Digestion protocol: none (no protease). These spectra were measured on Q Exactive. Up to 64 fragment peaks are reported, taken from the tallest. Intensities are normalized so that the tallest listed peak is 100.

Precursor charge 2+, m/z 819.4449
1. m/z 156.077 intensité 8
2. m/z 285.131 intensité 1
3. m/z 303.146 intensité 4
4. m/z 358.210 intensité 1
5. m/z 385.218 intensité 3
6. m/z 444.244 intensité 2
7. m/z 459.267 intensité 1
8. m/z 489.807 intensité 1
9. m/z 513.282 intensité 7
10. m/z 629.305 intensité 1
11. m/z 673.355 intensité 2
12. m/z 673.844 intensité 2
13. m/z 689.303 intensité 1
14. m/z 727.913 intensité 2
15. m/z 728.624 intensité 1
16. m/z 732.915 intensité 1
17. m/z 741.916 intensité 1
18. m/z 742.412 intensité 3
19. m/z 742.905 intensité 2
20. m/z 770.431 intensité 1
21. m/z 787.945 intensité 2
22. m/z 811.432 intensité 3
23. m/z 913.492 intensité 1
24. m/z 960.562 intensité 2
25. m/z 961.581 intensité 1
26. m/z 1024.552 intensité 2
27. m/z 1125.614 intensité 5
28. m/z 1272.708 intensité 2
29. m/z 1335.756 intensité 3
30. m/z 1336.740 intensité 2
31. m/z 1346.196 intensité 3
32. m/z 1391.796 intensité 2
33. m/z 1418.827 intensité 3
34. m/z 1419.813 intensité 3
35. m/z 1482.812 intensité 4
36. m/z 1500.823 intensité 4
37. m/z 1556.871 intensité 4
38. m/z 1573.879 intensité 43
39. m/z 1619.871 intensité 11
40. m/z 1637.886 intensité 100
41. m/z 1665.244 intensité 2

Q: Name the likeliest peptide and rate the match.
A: RVEPM(ox)GPLKTPLFH
Confidence in the match: confident, 99%

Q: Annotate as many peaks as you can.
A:
m/z 156.077: y1
m/z 303.146: y2
m/z 513.282: y4
m/z 742.412: y6
m/z 385.218: b3
m/z 629.305: b5
m/z 1024.552: b9
m/z 1125.614: b10
m/z 1335.756: b12
m/z 1482.812: b13
m/z 741.916: b13++
m/z 960.562: b9-CH4SO
m/z 732.915: b13-H2O++
m/z 1637.886: prec